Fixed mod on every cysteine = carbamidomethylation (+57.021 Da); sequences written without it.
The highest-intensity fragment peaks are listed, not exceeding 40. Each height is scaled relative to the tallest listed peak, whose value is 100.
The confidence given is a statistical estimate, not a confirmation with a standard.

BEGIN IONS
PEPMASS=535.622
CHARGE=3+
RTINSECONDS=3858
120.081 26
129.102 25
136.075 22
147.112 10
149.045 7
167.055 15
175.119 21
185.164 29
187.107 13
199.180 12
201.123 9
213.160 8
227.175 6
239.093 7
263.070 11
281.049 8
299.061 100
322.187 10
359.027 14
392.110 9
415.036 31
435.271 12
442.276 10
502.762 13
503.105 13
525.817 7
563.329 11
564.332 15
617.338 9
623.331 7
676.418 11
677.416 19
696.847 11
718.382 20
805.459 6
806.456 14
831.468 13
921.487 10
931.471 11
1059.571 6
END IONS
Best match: LVM(ox)WDILTGQEKR (99%)
PTMs: oxidation on M3
Monoisotopic mass: 1603.8392 Da
Backbone bonds with an ion: 7 of 12
Precursor neutral mass: 1603.844 Da
Explained peaks: [(175.119, "y1"), (185.164, "a2"), (213.160, "b2"), (617.338, "y5"), (623.331, "y10²⁺"), (696.847, "y11²⁺"), (718.382, "y6"), (831.468, "y7"), (1059.571, "y9")]
Probably co-isolated: M(ox)DELQLFR, charge 2, m/z 534.26; its peaks: b2 263.070, y2 322.187, b3 392.110, y3 435.271, y4 563.329, y6 805.459

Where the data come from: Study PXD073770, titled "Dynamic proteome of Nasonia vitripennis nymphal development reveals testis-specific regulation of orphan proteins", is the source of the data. Species: Nasonia vitripennis. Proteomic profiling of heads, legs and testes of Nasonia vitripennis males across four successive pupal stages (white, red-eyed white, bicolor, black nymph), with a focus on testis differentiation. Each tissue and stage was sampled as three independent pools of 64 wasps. Protease: trypsin. The mass spectrometer used for acquisition was Q Exactive HF.